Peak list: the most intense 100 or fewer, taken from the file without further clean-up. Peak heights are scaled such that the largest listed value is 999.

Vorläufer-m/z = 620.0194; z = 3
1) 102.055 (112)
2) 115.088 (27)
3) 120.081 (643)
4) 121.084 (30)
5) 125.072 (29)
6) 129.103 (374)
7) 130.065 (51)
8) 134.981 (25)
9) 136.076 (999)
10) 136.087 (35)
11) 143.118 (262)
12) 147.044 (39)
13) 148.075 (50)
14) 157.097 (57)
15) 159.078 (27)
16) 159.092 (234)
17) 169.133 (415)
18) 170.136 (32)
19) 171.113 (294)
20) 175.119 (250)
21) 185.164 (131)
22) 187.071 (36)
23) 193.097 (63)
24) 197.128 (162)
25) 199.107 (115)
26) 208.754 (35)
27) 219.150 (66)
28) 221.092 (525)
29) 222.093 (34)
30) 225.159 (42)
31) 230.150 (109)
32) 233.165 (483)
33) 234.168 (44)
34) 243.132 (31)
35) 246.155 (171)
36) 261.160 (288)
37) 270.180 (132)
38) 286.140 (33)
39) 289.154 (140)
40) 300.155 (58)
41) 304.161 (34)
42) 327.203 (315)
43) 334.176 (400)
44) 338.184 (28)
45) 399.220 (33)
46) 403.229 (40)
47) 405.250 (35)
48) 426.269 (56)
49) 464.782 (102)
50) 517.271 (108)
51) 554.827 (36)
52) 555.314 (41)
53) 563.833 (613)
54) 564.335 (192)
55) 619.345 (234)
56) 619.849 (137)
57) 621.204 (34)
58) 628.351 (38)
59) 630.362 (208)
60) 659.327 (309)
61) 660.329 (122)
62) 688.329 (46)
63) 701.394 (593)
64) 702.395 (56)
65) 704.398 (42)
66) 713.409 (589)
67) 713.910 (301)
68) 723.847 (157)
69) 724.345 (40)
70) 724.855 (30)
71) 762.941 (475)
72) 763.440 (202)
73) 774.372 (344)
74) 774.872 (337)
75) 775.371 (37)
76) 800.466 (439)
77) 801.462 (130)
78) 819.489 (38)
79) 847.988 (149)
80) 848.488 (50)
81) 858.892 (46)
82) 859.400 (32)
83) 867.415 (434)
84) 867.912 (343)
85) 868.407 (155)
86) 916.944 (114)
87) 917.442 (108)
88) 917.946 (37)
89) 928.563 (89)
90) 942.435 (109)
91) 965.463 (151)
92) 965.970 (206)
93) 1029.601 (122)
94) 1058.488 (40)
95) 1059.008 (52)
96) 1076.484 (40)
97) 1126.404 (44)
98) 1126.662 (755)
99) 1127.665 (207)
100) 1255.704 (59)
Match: YGLVGLEPTKVALNVER
Confidence in the match: 99%
Chemical formula: C84H140N22O25; Calculated mass: 1857.0360 Da; Precursor mass error: +0.2 ppm; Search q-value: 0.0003; Species: Homo sapiens; Precursor neutral mass: 1857.036 Da; Residues whose order the peaks leave open: G5-L6
Peak labels: [(136.076, "imm. Y"), (1126.662, "y10+"), (563.833, "y10++"), (701.394, "y6+"), (713.409, "y13++"), (221.092, "b2+"), (762.941, "y14++"), (800.466, "y7+"), (334.176, "b3+"), (129.103, "internal VG-CO"), (327.203, "internal PTK"), (713.910, "y13++ M+1"), (171.113, "internal GL"), (143.118, "internal GL-CO"), (175.119, "y1+"), (630.362, "y5+"), (1127.665, "y10+ M+1"), (763.440, "y14++ M+1"), (564.335, "y10++ M+1"), (847.988, "y16++"), (270.180, "internal GLV"), (1029.601, "y9+"), (199.107, "internal PT"), (102.055, "imm. E"), (230.150, "internal TK"), (517.271, "y4+"), (464.782, "y8++"), (928.563, "y8+"), (193.097, "a2+"), (1255.704, "y11+"), (300.155, "internal GLE"), (157.097, "internal VG"), (426.269, "internal PTKV"), (702.395, "y6+ M+1"), (848.488, "y16++ M+1"), (704.398, "y13-H2O++"), (555.314, "y10-NH3++"), (403.229, "y3+"), (819.489, "y15++"), (628.351, "y11++"), (554.827, "y10-H2O++"), (222.093, "b2+ M+1"), (304.161, "y2+"), (243.132, "internal LE")]

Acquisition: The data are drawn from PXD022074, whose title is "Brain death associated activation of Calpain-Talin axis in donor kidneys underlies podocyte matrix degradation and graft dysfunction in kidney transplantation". Species: Homo sapiens. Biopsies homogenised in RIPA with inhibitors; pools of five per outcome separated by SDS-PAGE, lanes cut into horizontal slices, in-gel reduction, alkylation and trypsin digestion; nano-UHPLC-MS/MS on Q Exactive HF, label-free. Sample details: run type: fraction series; material: kidney cortex biopsy, pooled; fraction: gel slice 20. Proteins were digested with trypsin. Run on Q Exactive HF.